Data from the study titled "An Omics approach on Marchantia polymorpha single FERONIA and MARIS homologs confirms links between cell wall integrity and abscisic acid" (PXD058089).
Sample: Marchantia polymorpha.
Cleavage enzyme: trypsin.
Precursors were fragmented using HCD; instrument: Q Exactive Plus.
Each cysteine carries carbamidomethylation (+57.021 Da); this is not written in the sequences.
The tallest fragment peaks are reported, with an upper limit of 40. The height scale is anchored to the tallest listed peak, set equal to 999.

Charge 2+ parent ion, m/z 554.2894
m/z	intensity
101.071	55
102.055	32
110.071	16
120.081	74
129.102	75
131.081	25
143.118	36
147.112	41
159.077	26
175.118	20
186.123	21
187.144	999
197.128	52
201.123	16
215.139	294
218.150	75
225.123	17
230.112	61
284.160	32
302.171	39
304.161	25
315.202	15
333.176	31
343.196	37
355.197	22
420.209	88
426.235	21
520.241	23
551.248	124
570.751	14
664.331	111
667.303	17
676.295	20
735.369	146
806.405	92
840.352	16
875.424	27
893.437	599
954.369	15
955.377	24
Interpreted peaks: 129.102: y1-H2O | 131.081: internal SA-CO | 147.112: y1 | 159.077: internal SA | 187.144: a2 | 197.128: b2-H2O | 201.123: y2-NH3 | 215.139: b2 | 218.150: y2 | 230.112: internal SAA | 284.160: b3-H2O | 302.171: b3 | 333.176: y3 | 343.196: internal LSAA | 355.197: b4-H2O | 420.209: y4 | 426.235: b5-H2O | 551.248: y5 | 664.331: y6 | 735.369: y7 | 806.405: y8 | 875.424: y9-H2O | 893.437: y9
Leading candidate: TLSAALMSDAK, probability 99%
Mods: none; Molecular formula: C46H82N12O17S; Calculated monoisotopic mass: 1106.5642 Da; Error: +0.1 ppm; Matched intensity: 87%; Backbone bonds with an ion: 9 of 10; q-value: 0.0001; Stretches of unproven order: T1-L2